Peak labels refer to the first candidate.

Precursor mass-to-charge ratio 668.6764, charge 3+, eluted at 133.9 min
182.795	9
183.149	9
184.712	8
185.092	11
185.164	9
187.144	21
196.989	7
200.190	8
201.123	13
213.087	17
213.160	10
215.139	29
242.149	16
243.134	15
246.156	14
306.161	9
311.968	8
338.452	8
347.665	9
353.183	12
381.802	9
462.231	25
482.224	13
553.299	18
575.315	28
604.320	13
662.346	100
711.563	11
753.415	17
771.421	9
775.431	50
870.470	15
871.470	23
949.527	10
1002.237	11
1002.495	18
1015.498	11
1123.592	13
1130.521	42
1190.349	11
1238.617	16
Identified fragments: y4 = 462.231 | y5 +I = 575.315 | y6 +S = 662.346 | y7 +I = 775.431 | b7 = 771.421 | b9 +ED = 1015.498 | b10 +D = 1130.521 | y16-H2O++ = 871.470 | b5-H2O = 553.299 | b7-H2O = 753.415 | internal-VI-CO = 185.164 | internal-SI = 201.123 | internal-VI = 213.160 | internal-IE-CO = 215.139 | internal-IE = 243.134
Putative peptide: EDVKVSIEDDVISISAER
Confidence: fairly high
Formula: C84H142N22O34; Taxon: Chlorobaculum tepidum; Neutral mass: 2003.007 Da

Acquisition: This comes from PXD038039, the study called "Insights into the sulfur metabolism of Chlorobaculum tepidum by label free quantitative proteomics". Sample from Chlorobaculum tepidum TLS. Proteins were digested with trypsin. MS2 fragmentation method: HCD.